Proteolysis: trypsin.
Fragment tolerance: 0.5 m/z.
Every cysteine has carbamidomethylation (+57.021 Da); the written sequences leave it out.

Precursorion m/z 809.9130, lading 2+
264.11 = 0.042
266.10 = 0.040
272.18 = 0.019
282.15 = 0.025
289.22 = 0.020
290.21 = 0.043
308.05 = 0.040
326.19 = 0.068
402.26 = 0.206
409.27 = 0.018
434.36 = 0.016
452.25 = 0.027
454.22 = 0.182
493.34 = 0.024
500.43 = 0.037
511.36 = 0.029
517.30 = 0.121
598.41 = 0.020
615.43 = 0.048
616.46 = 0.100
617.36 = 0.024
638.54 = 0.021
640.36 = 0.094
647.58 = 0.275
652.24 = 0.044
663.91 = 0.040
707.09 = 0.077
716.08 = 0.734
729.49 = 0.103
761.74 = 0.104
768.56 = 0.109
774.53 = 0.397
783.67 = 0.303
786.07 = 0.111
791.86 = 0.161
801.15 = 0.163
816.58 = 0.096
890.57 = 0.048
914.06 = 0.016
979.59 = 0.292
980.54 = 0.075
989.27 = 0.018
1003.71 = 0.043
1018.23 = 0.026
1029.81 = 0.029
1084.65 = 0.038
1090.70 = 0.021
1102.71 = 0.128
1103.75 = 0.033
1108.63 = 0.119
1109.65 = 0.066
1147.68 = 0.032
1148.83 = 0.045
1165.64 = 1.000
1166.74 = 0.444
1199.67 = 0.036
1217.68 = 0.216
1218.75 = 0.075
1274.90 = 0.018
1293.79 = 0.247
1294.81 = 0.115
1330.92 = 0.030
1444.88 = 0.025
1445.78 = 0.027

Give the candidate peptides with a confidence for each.
  STHKGEYSLVDLNR - secure

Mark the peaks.
272.18 y2-NH3
289.22 y2
308.05 b3-H2O
326.19 b3
402.26 y3
454.22 b4
493.34 b5-H2O
500.43 y4-NH3
511.36 b5
517.30 y4
598.41 y5-H2O
616.46 y5
617.36 y5 isotope
640.36 b6
647.58 y11++
716.08 y12++
729.49 y6
801.15 precursor-H2O++
816.58 y7
890.57 b8
979.59 y8
980.54 y8 isotope
1084.65 b10-H2O
1090.70 y9-H2O
1102.71 b10
1103.75 b10 isotope
1108.63 y9
1109.65 y9 isotope
1147.68 y10-H2O
1165.64 y10
1166.74 y10 isotope
1199.67 b11-H2O
1217.68 b11
1218.75 b11 isotope
1293.79 y11
1294.81 y11 isotope
1444.88 b13
1445.78 b13 isotope

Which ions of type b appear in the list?
b3, b4, b5, b6, b8, b10, b11 and b13.

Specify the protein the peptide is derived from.
Aspartyl/glutamyl-tRNA(Asn/Gln) amidotransferase subunit B (gatB, A6QIC7), residues 130 to 143.

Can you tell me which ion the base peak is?
The ion y10 accounts for m/z 1165.64: the last 10 residues (GEYSLVDLNR), charge 1+.

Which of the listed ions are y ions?
y2, y3, y4, y5, y6, y7, y8, y9, y10, y11 and y12.